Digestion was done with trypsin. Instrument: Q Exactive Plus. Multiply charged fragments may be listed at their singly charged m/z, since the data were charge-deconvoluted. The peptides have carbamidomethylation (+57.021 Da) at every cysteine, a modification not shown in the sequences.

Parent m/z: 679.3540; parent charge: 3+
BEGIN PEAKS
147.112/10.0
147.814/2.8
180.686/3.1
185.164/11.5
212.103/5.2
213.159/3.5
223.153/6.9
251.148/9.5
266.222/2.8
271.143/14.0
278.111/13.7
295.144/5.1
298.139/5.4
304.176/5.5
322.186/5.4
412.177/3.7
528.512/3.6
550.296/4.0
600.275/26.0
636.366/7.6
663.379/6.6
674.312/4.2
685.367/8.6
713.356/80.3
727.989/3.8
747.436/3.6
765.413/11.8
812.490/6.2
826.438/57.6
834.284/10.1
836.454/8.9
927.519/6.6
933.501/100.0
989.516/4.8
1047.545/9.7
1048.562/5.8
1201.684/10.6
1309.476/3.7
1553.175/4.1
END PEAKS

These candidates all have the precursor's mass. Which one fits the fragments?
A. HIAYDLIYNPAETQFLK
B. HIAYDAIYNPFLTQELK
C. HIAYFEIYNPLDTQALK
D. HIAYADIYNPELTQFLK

HIAYDLIYNPAETQFLK, choice A. For the b and y ions, the match counts are 12 for A, 4 for B, 3 for C and 4 for D.

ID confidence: 0.99
Annotated peaks: 147.112 y1, 212.103 int. NP, 223.153 a2, 251.148 b2, 278.111 int. YN, 298.139 int. PAE, 304.176 b3-18, 322.186 b3, 600.275 b5, 636.366 y5, 674.312 int. PAETQF, 685.367 a6, 713.356 b6, 765.413 y6, 826.438 b7, 836.454 y7, 933.501 y8, 989.516 b8, 1047.545 y9